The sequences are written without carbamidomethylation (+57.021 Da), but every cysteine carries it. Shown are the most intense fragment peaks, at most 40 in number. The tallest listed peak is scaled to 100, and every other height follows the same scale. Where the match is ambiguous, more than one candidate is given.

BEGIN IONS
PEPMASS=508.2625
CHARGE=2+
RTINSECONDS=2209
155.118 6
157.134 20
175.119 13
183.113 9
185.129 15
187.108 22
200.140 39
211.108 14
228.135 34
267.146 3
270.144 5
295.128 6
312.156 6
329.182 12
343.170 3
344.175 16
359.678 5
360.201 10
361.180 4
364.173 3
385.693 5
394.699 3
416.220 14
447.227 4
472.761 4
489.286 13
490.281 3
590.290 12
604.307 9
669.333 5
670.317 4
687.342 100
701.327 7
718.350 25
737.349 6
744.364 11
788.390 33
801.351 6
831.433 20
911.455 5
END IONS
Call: NLTPTEQGR [99%]
Formula: C41H70N14O16
Monoisotopic mass: 1014.5094 Da
Cleavages seen: 5 of 8
Protein match: Transcriptional regulator, LysR family (SPO0870, Q5LV32)
Organism: Ruegeria pomeroyi
Fragment ions: 175.119: y1 +R, 360.201: y3 +QG, 590.290: y5 +TE, 687.342: y6 +P, 344.175: y6^2, 788.390: y7 +T, 394.699: y7^2, 228.135: b2 +NL, 329.182: b3 +T, 343.170: y3-NH3, 669.333: y6-H2O, 670.317: y6-NH3, 385.693: y7-H2O^2, 211.108: b2-NH3, 312.156: b3-NH3, 200.140: a2
Likely also present: ALINDKGER (2+, m/z 508.28): 185.129: b2, 361.180: y3, 604.307: y5, 718.350: y6, 831.433: y7

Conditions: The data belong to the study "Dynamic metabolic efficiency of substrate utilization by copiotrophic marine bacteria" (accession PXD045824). Species listed for the study: Alteromonas macleodii and Ruegeria pomeroyi DSS-3. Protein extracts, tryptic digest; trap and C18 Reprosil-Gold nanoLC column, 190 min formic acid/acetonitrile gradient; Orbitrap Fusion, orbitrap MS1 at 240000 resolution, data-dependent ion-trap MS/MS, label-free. Sample details: strain: DSS-3; material: cells; medium: acetate. Protease for the digest: trypsin. Instrument of acquisition: Orbitrap Fusion.